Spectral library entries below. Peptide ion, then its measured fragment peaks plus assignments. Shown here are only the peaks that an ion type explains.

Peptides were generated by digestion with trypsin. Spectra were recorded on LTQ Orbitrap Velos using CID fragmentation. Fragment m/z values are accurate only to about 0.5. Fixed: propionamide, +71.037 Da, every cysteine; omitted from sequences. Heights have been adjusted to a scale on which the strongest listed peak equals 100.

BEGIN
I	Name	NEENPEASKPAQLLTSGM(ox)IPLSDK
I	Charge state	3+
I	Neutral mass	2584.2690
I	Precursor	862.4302
Peak m/z,int %,label
487.2,13,b4
559.4,43,y5
560.5,10,y5 13C
672.4,8,y6
704.8,10,b13²⁺
761.6,22,b14²⁺
767.3,9,b7-NH3
803.1,19,b15-H2O²⁺
811.8,10,b15²⁺
819.5,11,y7
876.5,21,y8
877.5,7,y8 13C
963.5,25,y9
964.5,15,y9 13C
1014.3,54,b19²⁺
1050.3,100,y20²⁺
1064.5,40,y10
1065.6,16,y10 13C
1107.4,47,y21²⁺
1119.3,7,b21²⁺
1171.9,26,y22²⁺
1177.6,14,y11
1178.7,6,y11 13C
END
Certainty: confident

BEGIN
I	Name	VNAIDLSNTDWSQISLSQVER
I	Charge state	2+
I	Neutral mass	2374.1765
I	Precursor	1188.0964
Peak m/z,int %,label
531.4,3,y4
618.3,27,y5
619.3,8,y5 13C
731.4,13,y6
800.6,5,y7-H2O
818.5,100,y7
819.5,28,y7 13C
928.5,5,b9
931.6,24,y8
932.6,10,y8 13C
1043.6,6,b10
1046.3,6,y18²⁺
1059.6,22,y9
1060.7,5,y9 13C
1146.6,41,y10
1147.7,18,y10 13C
1211.5,3,b11-H2O
1212.6,7,b11-NH3
1229.7,6,b11
1332.7,22,y11
1333.8,9,y11 13C
1426.7,5,b13-H2O
1427.7,5,b13-NH3
1444.8,7,b13
1445.8,7,b13 13C
1447.7,21,y12
1448.7,10,y12 13C
1540.8,17,b14-NH3
1541.8,9,b14-NH3 13C
1548.9,18,y13
1549.9,9,y13 13C
1557.8,28,b14
1558.8,18,b14 13C
1626.8,5,b15-H2O
1662.8,12,y14
1663.8,10,y14 13C
1732.9,6,y15-NH3
1739.9,7,b16-H2O
1740.9,9,b16-NH3
1741.8,5,b16-NH3 13C
1749.9,22,y15
1750.9,20,y15 13C
1757.9,11,b16
1758.9,10,b16 13C
1863.0,10,y16
1864.0,7,y16 13C
1973.0,4,b18
1977.9,9,y17
1978.9,10,y17 13C
END
Certainty: confident